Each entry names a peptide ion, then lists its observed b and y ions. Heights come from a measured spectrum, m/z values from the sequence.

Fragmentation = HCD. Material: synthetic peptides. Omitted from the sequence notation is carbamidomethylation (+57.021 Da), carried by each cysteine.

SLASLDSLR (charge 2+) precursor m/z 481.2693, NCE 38
	175.119: 20.0 = y1
	201.123: 57.0 = b2
	272.160: 7.0 = b3
	288.203: 5.0 = y2
	375.235: 45.0 = y3
	490.262: 24.0 = y4
	603.346: 17.0 = y5
	690.378: 47.0 = y6
	761.415: 100.0 = y7

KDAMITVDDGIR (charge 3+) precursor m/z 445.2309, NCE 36
	175.119: 38.0 = y1
	244.129: 25.0 = b2
	288.203: 4.0 = y2
	315.166: 11.0 = b3
	330.673: 3.0 = b6^2+
	345.224: 100.0 = y3
	446.207: 27.0 = b4
	460.251: 54.0 = y4
	559.291: 19.0 = b5
	575.278: 90.0 = y5
	660.339: 7.0 = b6
	674.347: 27.0 = y6
	775.394: 12.0 = y7

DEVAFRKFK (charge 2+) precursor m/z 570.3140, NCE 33
	147.113: 34.0 = y1
	245.077: 100.0 = b2
	294.181: 12.0 = y2
	344.145: 23.0 = b3
	398.745: 13.0 = y6^2+
	415.182: 7.0 = b4
	422.276: 3.0 = y3
	448.279: 48.0 = y7^2+
	497.261: 13.0 = b8^2+
	512.801: 25.0 = y8^2+
	578.377: 9.0 = y4
	718.352: 7.0 = b6
	725.446: 33.0 = y5
	796.483: 81.0 = y6
	846.447: 19.0 = b7
	895.551: 31.0 = y7
	993.515: 16.0 = b8